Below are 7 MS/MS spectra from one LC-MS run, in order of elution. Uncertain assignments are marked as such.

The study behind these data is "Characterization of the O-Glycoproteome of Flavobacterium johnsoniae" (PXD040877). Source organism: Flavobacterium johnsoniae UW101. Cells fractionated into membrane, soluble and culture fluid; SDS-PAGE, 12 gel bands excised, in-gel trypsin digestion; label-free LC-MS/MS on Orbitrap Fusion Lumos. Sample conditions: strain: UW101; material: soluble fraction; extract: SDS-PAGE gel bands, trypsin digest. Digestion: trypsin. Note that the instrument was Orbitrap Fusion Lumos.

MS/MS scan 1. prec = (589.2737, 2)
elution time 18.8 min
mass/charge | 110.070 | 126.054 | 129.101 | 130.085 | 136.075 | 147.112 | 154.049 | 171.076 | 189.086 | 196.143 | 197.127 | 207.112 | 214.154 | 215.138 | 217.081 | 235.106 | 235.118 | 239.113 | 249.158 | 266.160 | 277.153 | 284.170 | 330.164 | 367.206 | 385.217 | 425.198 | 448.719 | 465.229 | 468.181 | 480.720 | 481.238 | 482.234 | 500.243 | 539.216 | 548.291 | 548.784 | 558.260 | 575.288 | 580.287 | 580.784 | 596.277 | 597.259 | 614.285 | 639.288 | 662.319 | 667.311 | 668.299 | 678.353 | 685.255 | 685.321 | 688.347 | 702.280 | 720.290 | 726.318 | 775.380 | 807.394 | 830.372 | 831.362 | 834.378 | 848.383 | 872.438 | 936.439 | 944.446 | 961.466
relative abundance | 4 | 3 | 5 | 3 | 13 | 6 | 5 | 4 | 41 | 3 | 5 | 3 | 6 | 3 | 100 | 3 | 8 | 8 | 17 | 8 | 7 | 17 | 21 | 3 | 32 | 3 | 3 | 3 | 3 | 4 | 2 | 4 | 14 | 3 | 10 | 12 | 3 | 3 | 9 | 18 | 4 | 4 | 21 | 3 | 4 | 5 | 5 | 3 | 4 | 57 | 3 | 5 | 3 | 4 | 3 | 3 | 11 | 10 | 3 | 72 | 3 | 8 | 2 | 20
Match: SEIYANN[+0.9840]THK
Certainty: confident
Theoretical neutral mass: 1176.5411 Da | Bonds covered: 8 of 9 | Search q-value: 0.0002 | Taxon: Flavobacterium johnsoniae
Labelled peaks:
m/z 217.081: b2
m/z 848.383: y7
m/z 685.321: y6
m/z 189.086: a2
m/z 385.217: y3
m/z 614.285: y5
m/z 330.164: b3
m/z 961.466: y8
m/z 284.170: y2
m/z 249.158: internal-IY-CO
m/z 500.243: y4
m/z 136.075: imm(Y)
m/z 830.372: y7-H2O
m/z 831.362: y7-NH3
m/z 266.160: y2-H2O
m/z 239.113: internal-TH
m/z 277.153: internal-IY
m/z 147.112: y1
m/z 129.101: y1-H2O
m/z 667.311: y6-H2O
m/z 668.299: y6-NH3
m/z 596.277: y5-H2O
m/z 110.070: imm(H)
m/z 482.234: y4-H2O
m/z 597.259: y5-NH3
m/z 367.206: y3-H2O
m/z 468.181: internal-NN[+0.9840]TH
m/z 130.085: y1-NH3
m/z 235.106: internal-YA
m/z 207.112: internal-YA-CO
m/z 481.238: y8 2+
m/z 944.446: y8-NH3

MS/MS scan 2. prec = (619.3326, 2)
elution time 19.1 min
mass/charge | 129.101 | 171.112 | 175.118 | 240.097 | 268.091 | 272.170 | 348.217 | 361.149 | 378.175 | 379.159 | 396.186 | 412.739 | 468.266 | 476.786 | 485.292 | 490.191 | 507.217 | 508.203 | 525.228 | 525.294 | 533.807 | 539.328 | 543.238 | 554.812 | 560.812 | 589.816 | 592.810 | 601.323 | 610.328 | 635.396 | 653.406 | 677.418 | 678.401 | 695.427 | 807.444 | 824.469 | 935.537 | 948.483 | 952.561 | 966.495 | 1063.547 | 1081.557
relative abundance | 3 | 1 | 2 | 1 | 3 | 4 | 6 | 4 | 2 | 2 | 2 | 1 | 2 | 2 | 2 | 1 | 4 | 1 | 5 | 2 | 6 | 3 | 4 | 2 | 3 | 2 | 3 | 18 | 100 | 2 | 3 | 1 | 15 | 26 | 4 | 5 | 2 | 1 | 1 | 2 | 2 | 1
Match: [+42.0106]-ENKEPIGRPR
Certainty: probable
Theoretical neutral mass: 1236.6575 Da | Bonds covered: 7 of 9 | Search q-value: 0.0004 | Taxon: Flavobacterium johnsoniae
Labelled peaks:
m/z 610.328: precursor-H2O 2+
m/z 695.427: y6
m/z 678.401: y6-NH3
m/z 348.217: y6 2+
m/z 533.807: y9 2+
m/z 525.228: b4-H2O
m/z 824.469: y7
m/z 272.170: y2
m/z 807.444: y7-NH3
m/z 543.238: b4
m/z 268.091: b2-H2O
m/z 476.786: y8 2+
m/z 175.118: y1
m/z 468.266: y4-NH3
m/z 485.292: y4
m/z 1063.547: b9
m/z 396.186: b3-H2O
m/z 525.294: y9-NH3 2+
m/z 966.495: b8
m/z 935.537: y8-NH3
m/z 171.112: internal-IG
m/z 952.561: y8
m/z 948.483: b8-H2O
m/z 412.739: y7 2+

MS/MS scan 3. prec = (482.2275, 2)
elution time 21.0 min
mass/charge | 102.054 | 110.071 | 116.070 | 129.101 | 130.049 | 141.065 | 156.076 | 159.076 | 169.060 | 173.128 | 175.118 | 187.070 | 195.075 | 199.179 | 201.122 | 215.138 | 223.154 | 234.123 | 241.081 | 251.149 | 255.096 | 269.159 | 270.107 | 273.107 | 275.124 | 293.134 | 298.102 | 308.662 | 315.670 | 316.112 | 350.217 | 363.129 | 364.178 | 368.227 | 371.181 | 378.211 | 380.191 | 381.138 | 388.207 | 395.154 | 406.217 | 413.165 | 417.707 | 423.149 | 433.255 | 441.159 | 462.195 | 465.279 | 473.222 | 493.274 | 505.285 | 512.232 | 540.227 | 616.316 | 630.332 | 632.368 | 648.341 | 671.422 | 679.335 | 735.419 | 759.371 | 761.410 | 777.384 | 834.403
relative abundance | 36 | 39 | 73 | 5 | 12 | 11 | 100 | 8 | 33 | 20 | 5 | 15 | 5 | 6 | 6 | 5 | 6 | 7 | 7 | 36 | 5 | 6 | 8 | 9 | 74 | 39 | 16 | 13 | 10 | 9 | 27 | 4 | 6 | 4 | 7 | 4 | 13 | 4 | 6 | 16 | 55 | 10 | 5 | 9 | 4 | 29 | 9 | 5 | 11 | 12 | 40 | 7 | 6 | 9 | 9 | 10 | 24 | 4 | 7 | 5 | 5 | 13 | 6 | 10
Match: EGEE[+14.0157]VLHH
Certainty: probable
Theoretical neutral mass: 962.4458 Da | Bonds covered: 7 of 7 | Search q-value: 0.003 | Taxon: Flavobacterium johnsoniae
Labelled peaks:
m/z 156.076: y1
m/z 275.124: y2-H2O
m/z 406.217: y3
m/z 505.285: y4
m/z 110.071: imm(H)
m/z 293.134: y2
m/z 251.149: internal-LH
m/z 102.054: a1
m/z 169.060: b2-H2O
m/z 441.159: b4-H2O
m/z 350.217: internal-VLH
m/z 648.341: y5
m/z 298.102: b3-H2O
m/z 187.070: b2
m/z 380.191: y6-H2O 2+
m/z 493.274: internal-E[+14.0157]VLH
m/z 473.222: precursor-H2O 2+
m/z 315.670: y5-H2O 2+
m/z 834.403: y7
m/z 273.107: internal-EE[+14.0157]
m/z 316.112: b3
m/z 630.332: y5-H2O
m/z 159.076: a2
m/z 777.384: y6
m/z 223.154: internal-LH-CO
m/z 388.207: y3-H2O
m/z 540.227: b5-H2O
m/z 417.707: y7 2+
m/z 255.096: internal-EE[+14.0157]-H2O
m/z 759.371: y6-H2O

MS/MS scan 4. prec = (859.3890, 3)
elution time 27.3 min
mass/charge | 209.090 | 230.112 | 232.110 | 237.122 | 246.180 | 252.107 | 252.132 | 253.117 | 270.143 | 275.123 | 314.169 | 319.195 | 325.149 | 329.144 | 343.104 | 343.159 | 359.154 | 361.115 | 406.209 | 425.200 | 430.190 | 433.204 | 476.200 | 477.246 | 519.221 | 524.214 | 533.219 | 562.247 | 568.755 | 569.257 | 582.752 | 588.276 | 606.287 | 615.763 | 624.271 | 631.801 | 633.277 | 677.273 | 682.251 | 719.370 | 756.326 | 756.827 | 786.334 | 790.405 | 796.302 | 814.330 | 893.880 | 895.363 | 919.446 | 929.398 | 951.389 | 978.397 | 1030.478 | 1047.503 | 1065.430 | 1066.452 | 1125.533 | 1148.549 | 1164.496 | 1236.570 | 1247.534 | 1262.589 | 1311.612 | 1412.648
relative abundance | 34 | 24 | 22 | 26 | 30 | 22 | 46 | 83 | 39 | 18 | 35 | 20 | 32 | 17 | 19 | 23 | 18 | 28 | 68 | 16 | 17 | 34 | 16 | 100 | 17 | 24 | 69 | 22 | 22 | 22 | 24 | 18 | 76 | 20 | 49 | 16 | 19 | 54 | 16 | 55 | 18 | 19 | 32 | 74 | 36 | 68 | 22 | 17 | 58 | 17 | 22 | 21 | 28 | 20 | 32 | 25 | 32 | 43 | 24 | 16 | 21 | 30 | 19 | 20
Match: [+26.0157]-DKYEDHHNVTYTQEAIEAC[+57.0215]VK
Certainty: probable
Theoretical neutral mass: 2575.1649 Da | Bonds covered: 18 of 20 | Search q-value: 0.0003 | Taxon: Flavobacterium johnsoniae
Labelled peaks:
m/z 477.246: y4
m/z 253.117: b2-NH3
m/z 606.287: y5
m/z 790.405: y7
m/z 533.219: b8 2+
m/z 406.209: y3
m/z 814.330: b6
m/z 919.446: y8
m/z 719.370: y6
m/z 677.273: b5
m/z 624.271: b10-H2O 2+
m/z 252.132: b2-H2O
m/z 1148.549: y10
m/z 270.143: b2
m/z 314.169: internal-EAI
m/z 433.204: b3
m/z 786.334: a6
m/z 1065.430: b8
m/z 246.180: y2
m/z 1030.478: y9-NH3
m/z 361.115: internal-EAC[+57.0215]
m/z 524.214: b8-H2O 2+
m/z 230.112: internal-TQ
m/z 582.752: b9 2+
m/z 1164.496: b9
m/z 252.107: internal-HN
m/z 562.247: b4
m/z 893.880: b14 2+
m/z 951.389: b7
m/z 1247.534: b10-H2O
m/z 1047.503: y9
m/z 633.277: b10 2+
m/z 1311.612: y11
m/z 343.104: internal-EAC[+57.0215]-H2O
m/z 756.827: b12-H2O 2+ isotope
m/z 359.154: internal-TQE
m/z 756.326: b12-H2O 2+
m/z 275.123: internal-HH
m/z 588.276: y5-H2O
m/z 430.190: internal-TQEA
m/z 929.398: b15 2+
m/z 329.144: internal-QEA
m/z 476.200: b7 2+

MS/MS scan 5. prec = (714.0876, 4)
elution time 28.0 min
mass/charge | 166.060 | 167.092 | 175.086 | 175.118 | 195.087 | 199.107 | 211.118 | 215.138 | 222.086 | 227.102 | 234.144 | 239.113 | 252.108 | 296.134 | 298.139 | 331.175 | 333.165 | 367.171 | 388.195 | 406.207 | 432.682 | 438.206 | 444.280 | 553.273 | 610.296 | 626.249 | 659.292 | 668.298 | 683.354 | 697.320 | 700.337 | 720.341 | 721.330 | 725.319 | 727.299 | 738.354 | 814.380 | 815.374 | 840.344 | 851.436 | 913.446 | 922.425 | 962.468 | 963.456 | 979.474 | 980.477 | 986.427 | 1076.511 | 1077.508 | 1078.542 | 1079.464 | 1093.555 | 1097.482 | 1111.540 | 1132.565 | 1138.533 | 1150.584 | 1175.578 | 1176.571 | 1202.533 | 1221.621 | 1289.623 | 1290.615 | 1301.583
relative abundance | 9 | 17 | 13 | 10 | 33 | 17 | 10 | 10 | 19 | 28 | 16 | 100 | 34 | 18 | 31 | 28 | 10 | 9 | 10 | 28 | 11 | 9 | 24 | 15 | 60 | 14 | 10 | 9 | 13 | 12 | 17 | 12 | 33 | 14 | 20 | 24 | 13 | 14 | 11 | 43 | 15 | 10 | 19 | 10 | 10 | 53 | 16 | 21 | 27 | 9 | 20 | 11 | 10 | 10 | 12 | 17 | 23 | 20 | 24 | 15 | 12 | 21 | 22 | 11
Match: THGAASSDHVDKEPEAAGLELQGFGW[+15.9949]K
Certainty: likely
Labelled peaks:
m/z 239.113: b2
m/z 610.296: y5
m/z 980.477: y8
m/z 851.436: y7
m/z 721.330: y6-NH3
m/z 195.087: internal-HG
m/z 298.139: internal-PEA
m/z 331.175: y2-H2O
m/z 406.207: y3
m/z 227.102: internal-EP
m/z 738.354: y6
m/z 1150.584: y10
m/z 727.299: b8
m/z 962.468: y8-H2O
m/z 296.134: b3
m/z 167.092: internal-HG-CO
m/z 199.107: internal-EP-CO
m/z 553.273: y4
m/z 175.086: b4-H2O 2+
m/z 1132.565: y10-H2O
m/z 1221.621: y11
m/z 1093.555: y9
m/z 432.682: b9 2+
m/z 963.456: y8-NH3
m/z 659.292: b13-H2O 2+
m/z 388.195: y3-H2O
m/z 211.118: a2
m/z 438.206: b5
m/z 367.171: b4
m/z 668.298: b13 2+

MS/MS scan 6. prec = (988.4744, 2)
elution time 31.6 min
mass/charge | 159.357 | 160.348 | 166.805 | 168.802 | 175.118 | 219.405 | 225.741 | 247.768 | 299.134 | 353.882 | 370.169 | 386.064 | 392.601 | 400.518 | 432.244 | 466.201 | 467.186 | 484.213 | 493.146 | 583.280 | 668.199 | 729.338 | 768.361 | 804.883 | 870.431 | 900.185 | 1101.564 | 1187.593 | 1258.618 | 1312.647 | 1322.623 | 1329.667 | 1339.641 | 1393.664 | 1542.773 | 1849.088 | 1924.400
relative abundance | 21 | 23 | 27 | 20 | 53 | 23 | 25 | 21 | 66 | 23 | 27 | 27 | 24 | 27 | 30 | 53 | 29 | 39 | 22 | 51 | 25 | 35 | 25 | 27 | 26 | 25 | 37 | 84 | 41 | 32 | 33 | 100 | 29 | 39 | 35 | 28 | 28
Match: [+42.0106]-AANAGGVAASGLEM[+15.9949]TQNSIR
Certainty: possible
Labelled peaks:
m/z 1329.667: y13-CH4SO
m/z 1187.593: y11-CH4SO
m/z 299.134: b3
m/z 466.201: b6-H2O
m/z 175.118: y1
m/z 583.280: b7
m/z 484.213: b6
m/z 1393.664: y13
m/z 1542.773: y16-CH4SO
m/z 1322.623: y12
m/z 467.186: b6-NH3
m/z 370.169: b4

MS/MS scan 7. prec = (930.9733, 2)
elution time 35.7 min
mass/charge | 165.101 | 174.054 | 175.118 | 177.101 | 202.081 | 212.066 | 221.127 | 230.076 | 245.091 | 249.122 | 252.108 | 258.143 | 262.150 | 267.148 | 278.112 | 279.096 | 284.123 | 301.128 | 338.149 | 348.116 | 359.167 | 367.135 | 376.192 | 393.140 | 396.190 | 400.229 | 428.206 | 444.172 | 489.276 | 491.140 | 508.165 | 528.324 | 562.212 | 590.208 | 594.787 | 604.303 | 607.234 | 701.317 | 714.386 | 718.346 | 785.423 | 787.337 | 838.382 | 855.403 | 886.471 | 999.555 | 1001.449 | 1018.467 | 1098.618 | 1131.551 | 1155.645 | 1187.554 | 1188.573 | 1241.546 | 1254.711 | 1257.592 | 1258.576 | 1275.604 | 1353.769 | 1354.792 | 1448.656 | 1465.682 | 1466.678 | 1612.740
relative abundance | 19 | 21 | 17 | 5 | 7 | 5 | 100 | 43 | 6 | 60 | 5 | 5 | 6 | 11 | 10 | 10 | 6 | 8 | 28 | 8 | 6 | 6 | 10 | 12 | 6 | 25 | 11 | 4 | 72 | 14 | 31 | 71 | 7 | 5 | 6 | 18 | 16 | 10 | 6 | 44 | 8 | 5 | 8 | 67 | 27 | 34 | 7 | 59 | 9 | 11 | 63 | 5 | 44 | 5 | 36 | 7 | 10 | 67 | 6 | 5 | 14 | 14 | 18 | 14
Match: NN[+0.9840]YDVVGVITAADKPAGR
Certainty: probable
Other contenders: N[+0.9840]NYDVVGVITAADKPAGR (unlikely)
Same sequence; the site is what is uncertain.
Theoretical neutral mass: 1859.9377 Da | Bonds covered: 13 of 17 | Taxon: Flavobacterium johnsoniae
Labelled peaks, taking the likeliest candidate:
m/z 528.324: y5
m/z 1155.645: y12
m/z 230.076: b2
m/z 1254.711: y13
m/z 999.555: y10
m/z 508.165: b4
m/z 886.471: y9
m/z 400.229: y4
m/z 175.118: y1
m/z 607.234: b5
m/z 491.140: b4-NH3
m/z 393.140: b3
m/z 1098.618: y11
m/z 785.423: y8
m/z 202.081: a2
m/z 1353.769: y14
m/z 714.386: y7
m/z 212.066: b2-H2O
m/z 590.208: b5-NH3